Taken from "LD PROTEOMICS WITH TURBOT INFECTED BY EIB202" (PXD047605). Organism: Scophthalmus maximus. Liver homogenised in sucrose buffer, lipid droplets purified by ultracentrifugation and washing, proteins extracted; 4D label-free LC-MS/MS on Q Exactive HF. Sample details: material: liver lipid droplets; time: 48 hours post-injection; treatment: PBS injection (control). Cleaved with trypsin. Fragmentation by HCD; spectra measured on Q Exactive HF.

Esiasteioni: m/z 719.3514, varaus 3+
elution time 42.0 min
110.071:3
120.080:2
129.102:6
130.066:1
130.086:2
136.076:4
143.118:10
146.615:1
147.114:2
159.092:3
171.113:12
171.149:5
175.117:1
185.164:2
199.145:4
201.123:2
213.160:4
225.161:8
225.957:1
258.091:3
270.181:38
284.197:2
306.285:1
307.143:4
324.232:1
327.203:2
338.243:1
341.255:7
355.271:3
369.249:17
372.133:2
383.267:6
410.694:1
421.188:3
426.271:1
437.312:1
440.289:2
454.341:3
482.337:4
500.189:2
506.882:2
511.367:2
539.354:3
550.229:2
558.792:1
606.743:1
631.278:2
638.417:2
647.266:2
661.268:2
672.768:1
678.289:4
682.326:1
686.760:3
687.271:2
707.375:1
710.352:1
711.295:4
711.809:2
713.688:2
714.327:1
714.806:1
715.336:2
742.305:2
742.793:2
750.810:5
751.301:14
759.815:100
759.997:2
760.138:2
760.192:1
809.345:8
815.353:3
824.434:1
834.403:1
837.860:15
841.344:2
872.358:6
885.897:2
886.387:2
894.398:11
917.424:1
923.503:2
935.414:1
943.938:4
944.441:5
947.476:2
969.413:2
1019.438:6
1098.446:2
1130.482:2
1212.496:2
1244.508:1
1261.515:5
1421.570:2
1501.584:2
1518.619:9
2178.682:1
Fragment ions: 147.114 = y1, 307.143 = y2, 421.188 = y3, 550.229 = y4, 678.289 = y5, 815.353 = y6, 872.358 = y7, 1019.438 = y8, 631.278 = y10^2, 1421.570 = y11, 711.295 = y11^2, 1518.619 = y12, 759.815 = y12^2, 809.345 = y13^2, 837.860 = y14^2, 894.398 = y15^2, 943.938 = y16^2, 171.113 = b2, 270.181 = b3, 369.249 = b4, 482.337 = b5, 539.354 = b6, 638.417 = b7, 129.102 = y1-H2O, 130.086 = y1-NH3, 661.268 = y5-NH3, 1130.482 = y9-NH3, 1244.508 = y10-NH3, 1501.584 = y12-NH3, 750.810 = y12-H2O^2, 751.301 = y12-NH3^2, 885.897 = y15-NH3^2, 935.414 = y16-NH3^2, 143.118 = a2, 341.255 = a4, 454.341 = a5, 713.688 = precursor-NH3^3, 171.149 = internal-VV-CO, 185.164 = internal-LV-CO, 199.145 = internal-VV, 213.160 = internal-LV, 258.091 = internal-PC[+57.0215], 372.133 = internal-PC[+57.0215]N, 500.189 = internal-PC[+57.0215]NQ, 110.071 = imm H, 120.080 = imm F, 944.441 = y16^2 isotope
First choice: GLVVLGVPC[+57.0215]NQFGHQENC[+57.0215]K
Chance of being right: 99%
Other candidates: nothing close
Modified residues: carbamidomethylation on C9 and carbamidomethylation on C18; Calculated mass: 2155.0303 Da; Precursor mass error: +1.0 ppm; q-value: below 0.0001; Neutral mass: 2155.032 Da; Residues whose order the peaks leave open: G1-L2, N10-Q11